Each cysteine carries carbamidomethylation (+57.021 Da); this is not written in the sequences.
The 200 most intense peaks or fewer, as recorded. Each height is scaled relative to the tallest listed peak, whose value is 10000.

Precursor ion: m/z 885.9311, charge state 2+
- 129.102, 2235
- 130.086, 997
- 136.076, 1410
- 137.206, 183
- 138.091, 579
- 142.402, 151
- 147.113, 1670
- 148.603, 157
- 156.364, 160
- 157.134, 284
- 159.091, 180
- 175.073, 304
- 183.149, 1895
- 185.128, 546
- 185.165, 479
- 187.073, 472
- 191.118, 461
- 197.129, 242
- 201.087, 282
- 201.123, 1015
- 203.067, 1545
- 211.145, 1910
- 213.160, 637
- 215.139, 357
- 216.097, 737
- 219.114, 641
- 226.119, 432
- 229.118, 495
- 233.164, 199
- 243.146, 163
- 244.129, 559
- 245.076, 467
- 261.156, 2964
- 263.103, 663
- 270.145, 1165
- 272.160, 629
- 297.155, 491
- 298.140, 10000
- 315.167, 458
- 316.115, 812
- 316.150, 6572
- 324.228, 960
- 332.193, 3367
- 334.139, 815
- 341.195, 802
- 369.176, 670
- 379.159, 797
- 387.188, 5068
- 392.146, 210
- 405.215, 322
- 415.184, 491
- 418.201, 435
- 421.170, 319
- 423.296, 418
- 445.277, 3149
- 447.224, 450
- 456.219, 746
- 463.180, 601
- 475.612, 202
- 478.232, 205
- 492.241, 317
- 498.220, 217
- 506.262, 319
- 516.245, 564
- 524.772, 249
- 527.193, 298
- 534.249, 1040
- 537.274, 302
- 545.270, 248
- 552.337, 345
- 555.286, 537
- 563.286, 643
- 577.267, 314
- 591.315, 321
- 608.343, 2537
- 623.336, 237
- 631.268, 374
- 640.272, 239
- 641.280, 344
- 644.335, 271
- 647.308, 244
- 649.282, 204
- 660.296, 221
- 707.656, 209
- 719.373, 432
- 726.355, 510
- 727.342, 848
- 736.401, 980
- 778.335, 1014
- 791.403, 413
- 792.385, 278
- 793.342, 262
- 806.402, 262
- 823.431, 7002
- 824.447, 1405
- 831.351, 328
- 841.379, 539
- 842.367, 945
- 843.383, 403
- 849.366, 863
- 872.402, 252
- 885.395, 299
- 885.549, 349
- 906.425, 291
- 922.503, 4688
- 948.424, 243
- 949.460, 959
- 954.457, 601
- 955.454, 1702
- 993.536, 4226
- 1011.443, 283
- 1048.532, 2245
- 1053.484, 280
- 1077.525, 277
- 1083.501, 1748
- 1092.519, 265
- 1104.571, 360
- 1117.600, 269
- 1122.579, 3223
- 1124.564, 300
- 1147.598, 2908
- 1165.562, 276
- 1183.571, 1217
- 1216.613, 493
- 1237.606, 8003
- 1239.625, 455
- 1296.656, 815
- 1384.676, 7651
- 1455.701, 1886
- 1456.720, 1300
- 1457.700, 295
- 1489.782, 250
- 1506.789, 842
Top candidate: DSLAFDEAVSQYLANK, confident
Molecular formula: C78H119N19O28; Calculated monoisotopic mass: 1769.8472 Da; Mass error: +0.3 ppm; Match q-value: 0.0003; Neutral mass: 1769.848 Da
Peak assignments:
129.102 y1-H2O
130.086 y1-NH3
136.076 immonium Y
147.113 y1
157.134 LA-CO internal
175.073 a2
185.128 LA internal
191.118 AF-CO internal
201.087 EA internal
201.123 SL internal
203.067 b2
216.097 SQ internal
219.114 AF internal
243.146 y2-H2O
244.129 y2-NH3
245.076 DE internal
261.156 y2
263.103 FD internal
272.160 SLA internal
298.140 b3-H2O
315.167 y3-NH3
316.115 DEA internal
316.150 b3
332.193 y3
334.139 AFD internal
369.176 b4-H2O
379.159 SQY internal
387.188 b4
392.146 FDE internal
405.215 QYL internal
415.184 DEAV internal
445.277 y4
447.224 LAFD internal
463.180 AFDE internal
478.232 VSQY internal
516.245 b5-H2O
591.315 y5-NH3
608.343 y5
631.268 b6-H2O
649.282 b6
719.373 y6-NH3
736.401 y6
806.402 y7-NH3
823.431 y7
831.351 b8-H2O
849.366 b8
922.503 y8
948.424 b9
993.536 y9
1104.571 y10-H2O
1122.579 y10
1237.606 y11
1384.676 y12
1455.701 y13

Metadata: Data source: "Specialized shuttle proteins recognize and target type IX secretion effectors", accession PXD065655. Species of origin: Flavobacterium johnsoniae. The sample: strain: CJ1827 (streptomycin-resistant derivative of ATCC 17061); material: cell lysate; medium: Casitone Yeast Extract (CYE); extract: anti-GFP co-immunoprecipitation after DSSO cross-linking. enzyme=trypsin. Spectra from Q Exactive Plus. Where isotope peaks gave a fragment's charge, it was converted to its singly charged m/z.